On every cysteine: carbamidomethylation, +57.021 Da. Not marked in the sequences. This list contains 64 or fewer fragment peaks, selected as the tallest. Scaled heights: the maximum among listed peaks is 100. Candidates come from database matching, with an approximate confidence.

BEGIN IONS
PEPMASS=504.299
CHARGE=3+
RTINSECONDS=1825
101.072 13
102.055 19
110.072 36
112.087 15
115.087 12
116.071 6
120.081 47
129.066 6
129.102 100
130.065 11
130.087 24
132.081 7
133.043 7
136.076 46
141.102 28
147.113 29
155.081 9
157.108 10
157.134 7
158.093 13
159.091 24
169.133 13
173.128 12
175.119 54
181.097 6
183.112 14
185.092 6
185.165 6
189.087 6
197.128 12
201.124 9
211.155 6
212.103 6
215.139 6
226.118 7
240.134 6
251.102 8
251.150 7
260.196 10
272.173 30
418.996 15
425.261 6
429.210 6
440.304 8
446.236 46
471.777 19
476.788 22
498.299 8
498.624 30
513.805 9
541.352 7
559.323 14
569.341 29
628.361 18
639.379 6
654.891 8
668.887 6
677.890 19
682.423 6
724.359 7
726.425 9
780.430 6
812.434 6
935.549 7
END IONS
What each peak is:
y_1 +R 175.119
y_4 +PSS 446.236
y_5 +I 559.323
y_8^2+ +LNR 471.777
y_11^2+ +LAE 628.361
y_12^2+ +V 677.890
b_4 440.304
b_5 +E 569.341
b_6 +L 682.423
b_8^2+ +NR 476.788
b_12^2+ 668.887
y_1-H2O 157.108
y_1-NH3 158.093
y_4-NH3 429.210
y_7-NH3 812.434
b_2-NH3^2+ 120.081
b_8-NH3 935.549
precursor-H2O^3+ 498.299
precursor-NH3^3+ 498.624
imm(E) 102.055
imm(R-NH3) 112.087
Ranked matches:
#1 RVLAELNRIPSSR (high, 99%)
Calculated mass: 1509.8740 Da
Explained intensity: 40%
Backbone bonds with an ion: 8 of 12
Source protein: Ribosomal oxygenase 1 (RIOX1, Q9H6W3)
Residues: 187-199

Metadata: The biological source of the sample is Homo sapiens. The sample: material: peripheral blood mononuclear cells; treatment: untreated control; extract: nuclear proteins; method: Q Exactive LC-MS/MS. The proteins had been digested by trypsin. The fragments were produced by HCD.